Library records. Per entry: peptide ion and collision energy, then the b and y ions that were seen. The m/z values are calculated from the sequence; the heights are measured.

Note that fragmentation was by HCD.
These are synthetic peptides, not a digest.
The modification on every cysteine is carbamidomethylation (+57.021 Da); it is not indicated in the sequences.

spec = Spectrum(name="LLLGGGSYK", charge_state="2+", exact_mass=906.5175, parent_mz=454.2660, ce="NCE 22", mz=[147.113, 227.175, 310.176, 340.259, 341.182, 397.208, 397.281, 397.724, 511.251, 568.273, 681.357, 761.419, 794.441], intensity=[1, 49, 1, 4, 8, 1, 1, 3, 4, 32, 100, 1, 9], ion=["y1", "b2", "y2", "b3", "y7(2+)", "y3", "b4", "y8(2+)", "y5", "y6", "y7", "b8", "y8"])

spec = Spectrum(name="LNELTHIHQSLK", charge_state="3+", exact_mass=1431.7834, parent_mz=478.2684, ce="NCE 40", mz=[147.113, 228.134, 260.197, 347.229, 357.177, 431.748, 475.287, 482.272, 538.814, 612.346, 660.357, 708.367, 725.430, 862.489, 963.537], intensity=[100, 24, 26, 21, 18, 22, 17, 19, 8, 47, 6, 8, 24, 15, 12], ion=["y1", "b2", "y2", "y3", "b3", "y7(2+)", "y4", "y8(2+)", "y9(2+)", "y5", "y11(2+)", "b6", "y6", "y7", "y8"])

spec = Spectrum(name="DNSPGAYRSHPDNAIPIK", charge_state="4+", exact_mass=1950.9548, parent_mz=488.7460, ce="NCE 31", mz=[147.113, 179.128, 230.077, 260.197, 317.109, 357.250, 434.250, 470.334, 494.600, 513.607, 541.371, 545.958, 546.296, 574.969, 591.768, 624.346, 655.414, 705.878, 741.397, 741.821, 769.907, 818.434, 867.493, 1182.529], intensity=[66, 3, 45, 10, 7, 72, 62, 4, 2, 36, 2, 100, 88, 57, 11, 2, 8, 6, 5, 2, 17, 5, 7, 3], ion=["y1", "y3(2+)", "b2", "y2", "b3", "y3", "y8(2+)", "y4", "y13(3+)", "y14(3+)", "y5", "y15(3+)", "y10(2+)", "y16(3+)", "b11(2+)", "y11(2+)", "y6", "y12(2+)", "y13(2+)", "b14(2+)", "y14(2+)", "y15(2+)", "y8", "b11"])

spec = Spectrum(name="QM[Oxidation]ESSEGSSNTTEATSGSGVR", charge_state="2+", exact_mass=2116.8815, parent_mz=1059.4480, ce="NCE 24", mz=[175.119, 276.101, 331.209, 405.144, 418.241, 475.262, 492.176, 562.294, 663.342, 708.250, 734.379, 852.304, 857.380, 863.422, 939.336, 964.469, 995.419, 1065.517, 1179.560, 1255.474, 1266.592, 1353.624, 1384.517, 1410.646, 1539.688, 1556.602, 1626.720, 1713.752, 1842.795], intensity=[24, 32, 27, 20, 13, 38, 11, 84, 72, 21, 98, 11, 8, 38, 8, 49, 8, 38, 52, 8, 56, 27, 11, 100, 20, 8, 31, 21, 22], ion=["y1", "b2", "y3", "b3", "y4", "y5", "b4", "y6", "y7", "b6", "y8", "b8", "y18(2+)", "y9", "b9", "y10", "y20(2+)", "y11", "y12", "b12", "y13", "y14", "b13", "y15", "y16", "b15", "y17", "y18", "y19"])